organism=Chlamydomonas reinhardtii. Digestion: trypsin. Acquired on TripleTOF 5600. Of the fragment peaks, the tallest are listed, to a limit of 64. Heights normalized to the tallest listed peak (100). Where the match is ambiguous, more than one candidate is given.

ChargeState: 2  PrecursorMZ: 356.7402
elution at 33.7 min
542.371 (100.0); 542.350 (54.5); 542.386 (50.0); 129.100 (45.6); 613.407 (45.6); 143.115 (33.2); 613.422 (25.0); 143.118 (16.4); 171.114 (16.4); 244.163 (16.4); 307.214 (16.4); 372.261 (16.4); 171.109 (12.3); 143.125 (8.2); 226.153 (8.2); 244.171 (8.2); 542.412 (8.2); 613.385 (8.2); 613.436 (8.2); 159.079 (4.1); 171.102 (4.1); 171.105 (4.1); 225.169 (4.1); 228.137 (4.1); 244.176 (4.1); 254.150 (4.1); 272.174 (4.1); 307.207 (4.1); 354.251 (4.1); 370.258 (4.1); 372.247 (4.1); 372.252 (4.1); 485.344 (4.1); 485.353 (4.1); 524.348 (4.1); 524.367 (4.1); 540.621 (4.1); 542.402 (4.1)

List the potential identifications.
VAGLKPK
Est. probability: 99%
Also possible: none close

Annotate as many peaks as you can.
m/z 143.12: a2
m/z 171.11: b2
m/z 226.15: b5-H2O^2
m/z 228.14: b3
m/z 244.16: y2
m/z 307.21: y6^2
m/z 354.25: y3-H2O
m/z 372.26: y3
m/z 485.34: y4
m/z 542.37: y5
m/z 613.41: y6

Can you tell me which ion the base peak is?
The peak at m/z 542.371 is the ion y5, which here means the last 5 residues (GLKPK), charge 1+.

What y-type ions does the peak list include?
y2, y3, y4, y5 and y6.